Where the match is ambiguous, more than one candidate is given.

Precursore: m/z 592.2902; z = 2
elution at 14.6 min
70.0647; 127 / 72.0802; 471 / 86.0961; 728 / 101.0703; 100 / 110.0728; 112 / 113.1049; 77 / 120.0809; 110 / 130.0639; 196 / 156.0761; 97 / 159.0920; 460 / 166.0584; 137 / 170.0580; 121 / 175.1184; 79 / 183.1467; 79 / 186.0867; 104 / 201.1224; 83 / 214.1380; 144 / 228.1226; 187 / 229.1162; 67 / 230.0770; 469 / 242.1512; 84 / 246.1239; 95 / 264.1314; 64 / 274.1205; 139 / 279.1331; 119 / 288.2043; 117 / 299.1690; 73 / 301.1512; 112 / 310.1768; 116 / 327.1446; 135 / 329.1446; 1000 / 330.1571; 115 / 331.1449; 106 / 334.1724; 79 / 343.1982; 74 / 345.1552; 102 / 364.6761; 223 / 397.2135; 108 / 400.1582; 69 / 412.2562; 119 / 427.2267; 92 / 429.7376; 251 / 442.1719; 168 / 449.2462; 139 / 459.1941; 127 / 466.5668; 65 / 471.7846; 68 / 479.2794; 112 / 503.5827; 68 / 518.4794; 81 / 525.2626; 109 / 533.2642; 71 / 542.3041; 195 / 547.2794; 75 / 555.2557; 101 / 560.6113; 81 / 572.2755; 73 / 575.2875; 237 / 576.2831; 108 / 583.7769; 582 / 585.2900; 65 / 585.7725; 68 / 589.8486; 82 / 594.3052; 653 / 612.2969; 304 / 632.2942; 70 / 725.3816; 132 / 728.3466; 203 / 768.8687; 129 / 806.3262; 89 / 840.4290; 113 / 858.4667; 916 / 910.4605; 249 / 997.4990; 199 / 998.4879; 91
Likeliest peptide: WSANISGASYK 0.99
Calculated mass: 1182.5669 Da
Error: -0.9 ppm
From protein: Glutamine synthetase (glnA, G4T2S0)
Neutral mass: 1182.566 Da
Peaks accounted for:
immonium L/I: 86.10
immonium W: 159.09
a2: 246.12
b2: 274.12
internal-ANI: 299.17
y2: 310.18
b3-18: 327.14
b3: 345.16
y3: 397.21
b4-17: 442.17
b4: 459.19
y5: 525.26
b5-17: 555.26
b5: 572.28
precursor-17(2+): 583.78
y6: 612.30
y7: 725.38
y9: 910.46
y10: 997.50

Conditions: The origin of the sample is Methylotuvimicrobium alcaliphilum 20Z. Conditions of this sample: material: cells; medium: Pi medium with methane. The peptides result from digestion with trypsin. Recorded on 6550 iFunnel Q-TOF LC/MS.